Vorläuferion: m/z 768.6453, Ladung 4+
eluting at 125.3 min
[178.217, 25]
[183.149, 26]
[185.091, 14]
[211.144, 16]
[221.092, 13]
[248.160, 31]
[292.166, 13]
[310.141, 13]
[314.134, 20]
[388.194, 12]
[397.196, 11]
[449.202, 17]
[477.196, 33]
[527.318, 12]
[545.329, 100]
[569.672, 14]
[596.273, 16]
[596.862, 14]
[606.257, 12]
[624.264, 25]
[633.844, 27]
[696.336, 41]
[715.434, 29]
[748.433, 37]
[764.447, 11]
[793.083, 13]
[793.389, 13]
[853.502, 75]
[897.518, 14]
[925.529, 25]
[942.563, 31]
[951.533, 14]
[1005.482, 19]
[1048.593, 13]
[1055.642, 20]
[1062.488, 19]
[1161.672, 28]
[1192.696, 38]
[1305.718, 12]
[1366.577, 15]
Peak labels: {"248.160": "y2 +TK", "545.329": "y5 +PSL", "715.434": "y7 +GI", "942.563": "y9 +NI", "1055.642": "y10 +L", "1192.696": "y11 +H", "596.862": "y11++", "748.433": "y14++ +FGV", "853.502": "y16++ +PL", "925.529": "y18++ +GS", "221.092": "b2 +YG", "696.336": "b6", "793.389": "b7 +P", "397.196": "b7++", "1062.488": "b10 +PN[Deamidated]G", "1366.577": "b13 +C[Carbamidomethyl]GS", "527.318": "y5-H2O", "388.194": "b7-H2O++", "183.149": "internal PL-CO", "185.091": "internal PS", "211.144": "internal PL", "292.166": "internal YK", "310.141": "internal PPN[Deamidated]"}
Best match: YGYKPSPPN[Deamidated]GC[Carbamidomethyl]GSPLFGVHLNIGIPSLTK [fairly high, 95%]
Chemical formula: C141H215N35O40S
Precursor mass error: -2.1 ppm
Intensity explained: 66%
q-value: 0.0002
Source protein: Group XIIA secretory phospholipase A2 (PLA2G12A, Q9BZM1)
Observed mass: 3070.552 Da

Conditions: Origin (species): Homo sapiens. Recorded for this sample: material: retinal pigment epithelium, organelle-enriched fraction; clinical group: early AMD (Minnesota Grading System stage 2). The enzyme used for digestion was trypsin. Note that the instrument was Orbitrap Fusion Lumos.